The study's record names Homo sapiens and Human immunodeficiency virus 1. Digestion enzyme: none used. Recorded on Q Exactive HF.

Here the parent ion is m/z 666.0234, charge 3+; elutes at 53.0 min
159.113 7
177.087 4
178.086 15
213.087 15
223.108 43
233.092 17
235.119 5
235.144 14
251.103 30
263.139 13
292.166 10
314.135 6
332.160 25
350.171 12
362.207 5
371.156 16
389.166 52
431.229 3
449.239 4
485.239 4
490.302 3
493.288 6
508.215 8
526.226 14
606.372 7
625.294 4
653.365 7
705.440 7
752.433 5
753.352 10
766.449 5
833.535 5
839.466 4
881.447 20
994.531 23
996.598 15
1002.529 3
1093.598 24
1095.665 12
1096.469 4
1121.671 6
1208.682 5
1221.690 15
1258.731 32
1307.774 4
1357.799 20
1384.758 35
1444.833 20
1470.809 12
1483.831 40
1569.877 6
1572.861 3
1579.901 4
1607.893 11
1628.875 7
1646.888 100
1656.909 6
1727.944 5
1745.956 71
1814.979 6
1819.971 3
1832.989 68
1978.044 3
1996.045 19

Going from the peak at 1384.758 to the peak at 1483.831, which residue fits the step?
Gap: 99.073 | Match: valine (V) | Residue mass: 99.068

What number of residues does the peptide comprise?
Its length is 17 residues.

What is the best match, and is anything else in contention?
YSVYVYKVLKQVHPDTG
Confidence: high, 99%

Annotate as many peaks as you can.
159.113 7 ?
177.087 4 y2+
178.086 15 ?
213.087 15 int. PD
223.108 43 a2+
233.092 17 b2-H2O+
235.119 5 int. HP
235.144 14 int. VY-CO
251.103 30 b2+
263.139 13 int. VY
292.166 10 int. YK
314.135 6 int. PDT
332.160 25 b3-H2O+
350.171 12 b3+
362.207 5 int. VYV
371.156 16 y4-H2O+
389.166 52 y4+
431.229 3 ?
449.239 4 int. SVYV
485.239 4 ?
490.302 3 int. VYKV
493.288 6 int. KQVH
508.215 8 y5-H2O+
526.226 14 y5+
606.372 7 ?
625.294 4 y6+
653.365 7 ?
705.440 7 ?
752.433 5 ?
753.352 10 y7+
766.449 5 ?
833.535 5 ?
839.466 4 ?
881.447 20 y8+
994.531 23 y9+
996.598 15 ?
1002.529 3 b8+
1093.598 24 y10+
1095.665 12 ?
1096.469 4 ?
1121.671 6 ?
1208.682 5 ?
1221.690 15 y11+
1258.731 32 ?
1307.774 4 ?
1357.799 20 ?
1384.758 35 y12+
1444.833 20 ?
1470.809 12 ?
1483.831 40 y13+
1569.877 6 ?
1572.861 3 ?
1579.901 4 a13+
1607.893 11 b13+
1628.875 7 y14-H2O+
1646.888 100 y14+
1656.909 6 ?
1727.944 5 y15-H2O+
1745.956 71 y15+
1814.979 6 y16-H2O+
1819.971 3 b15+
1832.989 68 y16+
1978.044 3 ?
1996.045 19 precursor+

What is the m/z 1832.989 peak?
Identity of m/z 1832.989: y16+ - the last 16 residues (SVYVYKVLKQVHPDTG), charge 1+.